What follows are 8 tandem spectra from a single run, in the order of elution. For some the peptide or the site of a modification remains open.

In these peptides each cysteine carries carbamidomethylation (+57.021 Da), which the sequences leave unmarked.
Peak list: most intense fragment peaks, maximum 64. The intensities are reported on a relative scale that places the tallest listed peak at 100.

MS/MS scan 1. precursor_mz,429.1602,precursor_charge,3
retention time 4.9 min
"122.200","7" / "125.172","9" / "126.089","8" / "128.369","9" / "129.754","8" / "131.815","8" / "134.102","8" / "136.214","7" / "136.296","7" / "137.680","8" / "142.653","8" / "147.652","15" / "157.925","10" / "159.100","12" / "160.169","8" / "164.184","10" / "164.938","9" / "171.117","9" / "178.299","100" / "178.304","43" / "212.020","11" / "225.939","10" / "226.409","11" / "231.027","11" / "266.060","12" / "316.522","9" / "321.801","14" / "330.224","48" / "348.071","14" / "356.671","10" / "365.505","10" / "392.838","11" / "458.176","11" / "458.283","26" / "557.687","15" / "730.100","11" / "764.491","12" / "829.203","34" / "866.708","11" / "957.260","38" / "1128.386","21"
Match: no peptide assigned

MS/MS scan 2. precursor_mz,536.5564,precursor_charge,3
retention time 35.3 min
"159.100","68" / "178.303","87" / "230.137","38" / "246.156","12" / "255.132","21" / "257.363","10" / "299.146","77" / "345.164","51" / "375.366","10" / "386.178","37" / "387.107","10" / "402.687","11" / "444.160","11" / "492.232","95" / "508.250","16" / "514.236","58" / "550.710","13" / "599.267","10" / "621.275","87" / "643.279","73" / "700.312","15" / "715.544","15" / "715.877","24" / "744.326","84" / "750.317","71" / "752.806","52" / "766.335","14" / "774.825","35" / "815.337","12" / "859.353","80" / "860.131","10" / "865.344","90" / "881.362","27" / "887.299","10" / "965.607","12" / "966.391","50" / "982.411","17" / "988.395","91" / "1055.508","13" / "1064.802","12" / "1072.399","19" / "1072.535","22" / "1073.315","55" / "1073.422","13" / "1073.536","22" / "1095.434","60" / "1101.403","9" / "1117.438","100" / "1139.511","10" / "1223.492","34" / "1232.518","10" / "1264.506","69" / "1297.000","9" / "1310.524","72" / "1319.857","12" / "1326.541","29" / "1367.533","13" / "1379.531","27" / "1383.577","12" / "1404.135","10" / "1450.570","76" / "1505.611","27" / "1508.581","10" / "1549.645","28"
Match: unidentified

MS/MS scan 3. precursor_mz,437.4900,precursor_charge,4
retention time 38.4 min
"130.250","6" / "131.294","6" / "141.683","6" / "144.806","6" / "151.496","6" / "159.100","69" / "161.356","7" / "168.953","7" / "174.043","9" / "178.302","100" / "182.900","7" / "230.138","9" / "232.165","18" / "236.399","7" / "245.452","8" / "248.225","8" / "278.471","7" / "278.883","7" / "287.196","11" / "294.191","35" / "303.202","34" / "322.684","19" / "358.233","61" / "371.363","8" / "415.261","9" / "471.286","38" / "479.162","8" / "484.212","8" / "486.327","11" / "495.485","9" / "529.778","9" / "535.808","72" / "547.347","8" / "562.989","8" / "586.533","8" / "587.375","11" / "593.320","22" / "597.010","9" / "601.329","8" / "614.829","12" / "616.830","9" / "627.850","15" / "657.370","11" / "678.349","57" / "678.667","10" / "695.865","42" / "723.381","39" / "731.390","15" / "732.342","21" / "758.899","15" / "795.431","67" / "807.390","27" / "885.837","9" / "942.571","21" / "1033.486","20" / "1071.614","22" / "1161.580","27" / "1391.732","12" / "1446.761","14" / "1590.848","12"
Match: TLAM[+15.9949]LDEEPKTKKAR, confident
Modified residues: oxidation on M4
Elemental formula: C74H131N21O25S
Calculated monoisotopic mass: 1745.9346 Da
Intensity explained: 62%
Fragment matches: z1 = 159.100; z2 = 230.138; c2 = 232.165; z5++ = 294.191; c3 = 303.202; z3 = 358.233; z8++ = 471.286; z4 = 486.327; z9++ = 535.808; z5 = 587.375; z10++ = 593.320; c6 = 678.349; c12++ = 695.865; z12++ = 723.381; z13++ = 758.899; c14++ = 795.431; c7 = 807.390; z8+H = 942.571; c9 = 1033.486; z9+H = 1071.614; c10 = 1161.580; z12+H = 1446.761

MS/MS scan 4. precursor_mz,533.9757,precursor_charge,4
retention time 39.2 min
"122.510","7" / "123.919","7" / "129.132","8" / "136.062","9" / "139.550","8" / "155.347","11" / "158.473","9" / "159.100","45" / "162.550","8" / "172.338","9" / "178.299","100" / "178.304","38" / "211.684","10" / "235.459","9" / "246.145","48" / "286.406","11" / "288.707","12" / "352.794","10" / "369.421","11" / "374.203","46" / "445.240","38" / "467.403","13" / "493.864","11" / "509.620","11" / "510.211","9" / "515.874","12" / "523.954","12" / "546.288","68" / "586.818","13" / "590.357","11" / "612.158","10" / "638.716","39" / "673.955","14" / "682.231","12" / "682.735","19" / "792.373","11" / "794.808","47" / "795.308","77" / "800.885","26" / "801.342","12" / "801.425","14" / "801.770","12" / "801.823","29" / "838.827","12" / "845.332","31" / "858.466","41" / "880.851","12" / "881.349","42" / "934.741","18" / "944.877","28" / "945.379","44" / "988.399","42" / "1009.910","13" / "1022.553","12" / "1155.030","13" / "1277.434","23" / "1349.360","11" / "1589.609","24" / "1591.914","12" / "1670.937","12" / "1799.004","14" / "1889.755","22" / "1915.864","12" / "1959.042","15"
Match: unassigned

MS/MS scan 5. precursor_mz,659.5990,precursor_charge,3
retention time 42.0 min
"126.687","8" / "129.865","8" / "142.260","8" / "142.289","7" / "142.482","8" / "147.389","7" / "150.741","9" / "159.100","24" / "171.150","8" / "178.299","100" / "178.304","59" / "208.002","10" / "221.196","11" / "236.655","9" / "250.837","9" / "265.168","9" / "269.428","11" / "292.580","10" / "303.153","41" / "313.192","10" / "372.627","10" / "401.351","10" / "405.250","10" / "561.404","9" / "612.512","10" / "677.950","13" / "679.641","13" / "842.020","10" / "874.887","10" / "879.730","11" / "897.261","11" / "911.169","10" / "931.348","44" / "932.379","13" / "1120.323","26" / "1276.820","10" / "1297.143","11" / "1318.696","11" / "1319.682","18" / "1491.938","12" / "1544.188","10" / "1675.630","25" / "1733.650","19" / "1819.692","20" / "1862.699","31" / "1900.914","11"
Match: unidentified

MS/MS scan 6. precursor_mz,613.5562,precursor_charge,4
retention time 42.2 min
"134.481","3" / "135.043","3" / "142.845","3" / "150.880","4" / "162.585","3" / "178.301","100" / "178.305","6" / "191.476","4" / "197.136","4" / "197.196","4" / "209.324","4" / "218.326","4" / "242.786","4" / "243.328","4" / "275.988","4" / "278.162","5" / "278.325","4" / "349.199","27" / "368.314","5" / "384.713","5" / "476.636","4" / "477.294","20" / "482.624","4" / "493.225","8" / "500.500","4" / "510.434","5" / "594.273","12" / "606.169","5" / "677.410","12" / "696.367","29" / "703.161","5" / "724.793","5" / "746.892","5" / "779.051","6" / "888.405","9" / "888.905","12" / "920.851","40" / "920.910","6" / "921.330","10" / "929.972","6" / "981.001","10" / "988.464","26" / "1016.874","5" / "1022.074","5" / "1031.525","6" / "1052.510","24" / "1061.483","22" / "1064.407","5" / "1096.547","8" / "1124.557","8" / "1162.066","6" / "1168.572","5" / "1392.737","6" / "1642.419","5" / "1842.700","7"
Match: TSGETTQTHTEPTGDSKSIKAFK, probable
Modified residues: none
Elemental formula: C103H167N29O40
Calculated monoisotopic mass: 2450.1925 Da
Intensity explained: 40%
Fragment matches: z2 = 278.162; z3 = 349.199; z4 = 477.294; c5 = 493.225; c6 = 594.273; z6 = 677.410; z13++ = 696.367; z14++ = 746.892; c17++ = 888.405; c17++ isotope = 888.905; z17++ = 929.972; c19++ = 988.464; c20++ = 1052.510; c10 = 1061.483; z13+H = 1392.737

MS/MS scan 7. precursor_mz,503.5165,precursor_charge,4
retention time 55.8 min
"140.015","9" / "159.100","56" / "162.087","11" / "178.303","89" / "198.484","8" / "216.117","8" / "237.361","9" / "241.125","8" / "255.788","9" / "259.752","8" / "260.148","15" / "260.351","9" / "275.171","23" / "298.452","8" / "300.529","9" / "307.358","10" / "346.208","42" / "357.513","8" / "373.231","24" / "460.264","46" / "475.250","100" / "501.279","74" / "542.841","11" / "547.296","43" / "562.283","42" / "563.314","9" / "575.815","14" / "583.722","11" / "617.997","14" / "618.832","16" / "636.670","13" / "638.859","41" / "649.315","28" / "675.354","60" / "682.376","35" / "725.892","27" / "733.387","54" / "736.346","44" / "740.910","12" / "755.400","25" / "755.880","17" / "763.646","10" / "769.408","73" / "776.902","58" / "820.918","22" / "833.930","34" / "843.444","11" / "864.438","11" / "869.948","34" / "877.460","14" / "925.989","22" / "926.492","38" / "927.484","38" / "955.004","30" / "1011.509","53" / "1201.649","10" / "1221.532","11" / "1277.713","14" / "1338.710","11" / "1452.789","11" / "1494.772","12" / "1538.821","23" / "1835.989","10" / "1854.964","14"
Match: SGLAESSSKFKPTQSSLTR, confident
Modified residues: none
Elemental formula: C85H143N25O31
Calculated monoisotopic mass: 2010.0382 Da
Intensity explained: 70%
Fragment matches: z1 = 159.100; c2 = 162.087; z2 = 260.148; c3 = 275.171; c4 = 346.208; z3 = 373.231; z4 = 460.264; c5 = 475.250; z9++ = 501.279; z5 = 547.296; c6 = 562.283; y5 = 563.314; c12++ = 618.832; z18+++ = 636.670; z11++ = 638.859; c7 = 649.315; z6 = 675.354; z12++ = 682.376; z13++ = 725.892; c14++ = 733.387; c8 = 736.346; z14++ = 769.408; c15++ = 776.902; z15++ = 833.930; c9 = 864.438; z17++ = 925.989; z17++ isotope = 926.492; c18++ = 927.484; c10 = 1011.509; z11+H = 1277.713; z14+H = 1538.821

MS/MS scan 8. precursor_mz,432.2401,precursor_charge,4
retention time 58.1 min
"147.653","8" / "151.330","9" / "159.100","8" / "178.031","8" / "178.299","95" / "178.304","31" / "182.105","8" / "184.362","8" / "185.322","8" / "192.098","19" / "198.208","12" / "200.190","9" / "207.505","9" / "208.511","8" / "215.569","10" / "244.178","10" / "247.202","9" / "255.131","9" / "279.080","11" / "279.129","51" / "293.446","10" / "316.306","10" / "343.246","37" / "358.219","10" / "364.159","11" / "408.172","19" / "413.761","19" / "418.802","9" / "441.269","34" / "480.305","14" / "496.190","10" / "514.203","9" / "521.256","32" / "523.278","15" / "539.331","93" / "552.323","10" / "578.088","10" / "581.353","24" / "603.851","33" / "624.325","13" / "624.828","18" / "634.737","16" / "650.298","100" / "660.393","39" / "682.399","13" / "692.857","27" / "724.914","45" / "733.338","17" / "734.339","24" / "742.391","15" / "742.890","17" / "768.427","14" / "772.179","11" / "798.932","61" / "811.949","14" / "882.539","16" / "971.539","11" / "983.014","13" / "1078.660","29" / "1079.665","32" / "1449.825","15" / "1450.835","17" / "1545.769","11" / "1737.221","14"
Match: none found

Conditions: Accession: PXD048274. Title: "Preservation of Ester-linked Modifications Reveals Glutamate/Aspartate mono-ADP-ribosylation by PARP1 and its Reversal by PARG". Source species: Homo sapiens. HPF1KO U2OS cells, 2 mM H2O2 10 min; whole cell or nuclear soluble lysate; acidic Arg-C Ultra digestion (pH 5, 3 h); anti-mono-ADPr peptide IP; Orbitrap Fusion Lumos with FAIMS, adenine-ion-triggered HCD or ETD fragmentation. The sample: strain: U2OS; material: cells; genotype: HPF1 knockout; treatment: hydrogen peroxide; dose: 2 mM; time: 10 min; extract: nuclear soluble fraction, mono-ADP-ribose peptide enrichment. For digestion, trypsin was used. The instrument was Orbitrap Fusion Lumos, and the fragmentation method was ETD.